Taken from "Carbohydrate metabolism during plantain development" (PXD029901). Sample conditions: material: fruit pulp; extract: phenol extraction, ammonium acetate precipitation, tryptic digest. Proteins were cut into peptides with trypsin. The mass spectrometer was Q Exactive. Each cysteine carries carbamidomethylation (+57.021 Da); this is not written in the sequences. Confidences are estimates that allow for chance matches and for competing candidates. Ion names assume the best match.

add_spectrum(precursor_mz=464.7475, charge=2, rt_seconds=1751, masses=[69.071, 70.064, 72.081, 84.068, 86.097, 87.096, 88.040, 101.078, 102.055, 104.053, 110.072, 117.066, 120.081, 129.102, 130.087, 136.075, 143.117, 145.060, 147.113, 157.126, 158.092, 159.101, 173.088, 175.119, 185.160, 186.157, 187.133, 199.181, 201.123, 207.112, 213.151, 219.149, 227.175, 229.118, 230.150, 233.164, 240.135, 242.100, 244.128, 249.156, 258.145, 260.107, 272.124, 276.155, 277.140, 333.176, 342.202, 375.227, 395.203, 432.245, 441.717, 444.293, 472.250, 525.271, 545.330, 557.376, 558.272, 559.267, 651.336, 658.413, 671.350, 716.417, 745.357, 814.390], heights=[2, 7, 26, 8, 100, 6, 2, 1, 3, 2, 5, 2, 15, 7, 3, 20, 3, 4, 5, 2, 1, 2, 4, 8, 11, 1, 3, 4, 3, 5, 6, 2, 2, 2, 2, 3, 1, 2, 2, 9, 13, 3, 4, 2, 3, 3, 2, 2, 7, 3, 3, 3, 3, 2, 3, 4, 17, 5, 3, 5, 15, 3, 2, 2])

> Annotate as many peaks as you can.
- y1 +R, 175.119
- y3 +GY, 395.203
- y4 +Y, 558.272
- y5 +L, 671.350
- b2 +SG, 145.060
- b3 +I, 258.145
- y1-NH3, 158.092
- b3-H2O, 240.135
- a2, 117.066
- a3, 230.150
- internal IL-CO, 199.181
- internal IL, 227.175
- Imm-L/I, 86.097
- Imm-Y, 136.075

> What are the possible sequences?
SGILYGYR, probability 99%

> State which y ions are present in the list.
y1, y3, y4 and y5.

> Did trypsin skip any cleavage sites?
No.